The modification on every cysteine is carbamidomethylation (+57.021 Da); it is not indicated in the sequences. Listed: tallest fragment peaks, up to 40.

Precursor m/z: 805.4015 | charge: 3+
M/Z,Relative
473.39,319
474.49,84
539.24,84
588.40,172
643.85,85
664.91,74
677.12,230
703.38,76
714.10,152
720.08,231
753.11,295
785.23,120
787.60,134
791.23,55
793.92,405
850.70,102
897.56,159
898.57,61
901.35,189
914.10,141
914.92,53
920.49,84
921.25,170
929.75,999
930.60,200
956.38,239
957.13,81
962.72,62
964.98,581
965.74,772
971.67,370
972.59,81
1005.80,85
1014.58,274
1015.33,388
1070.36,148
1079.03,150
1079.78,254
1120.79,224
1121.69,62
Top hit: GTVEVAGTNKETTTQGHDDLGKR
Conf.: 0.99
Other contenders: none
Theoretical neutral mass: 2413.1833 Da
Precursor error: -0.3 ppm
Explained intensity: 59%
Backbone bonds with an ion: 13 of 22
Matched peaks:
m/z 473.39: y4
m/z 588.40: y5 +D
m/z 703.38: y6 +D
m/z 897.56: y8 +GH
m/z 664.91: y12^2
m/z 850.70: y15^2 +NKE
m/z 901.35: y16^2 +T
m/z 929.75: y17^2 +G
m/z 964.98: y18^2 +A
m/z 643.85: y18^3
m/z 1014.58: y19^2 +V
m/z 677.12: y19^3
m/z 1079.03: y20^2 +E
m/z 720.08: y20^3
m/z 753.11: y21^3 +V
m/z 914.10: b18^2
m/z 971.67: b19^2 +D
m/z 1120.79: b22^2 +LGK
m/z 539.24: b6-H2O
m/z 962.72: b19-H2O^2
m/z 474.49: y4 iso1
m/z 898.57: y8 iso1

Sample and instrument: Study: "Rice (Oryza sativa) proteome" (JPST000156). The sample comes from Oryza sativa. Sample conditions: material: undifferentiated cultured cells; extract: tryptic digest. Proteins were cut into peptides with trypsin. MS instrument: LTQ Orbitrap. Fragment m/z values are accurate only to about 0.5.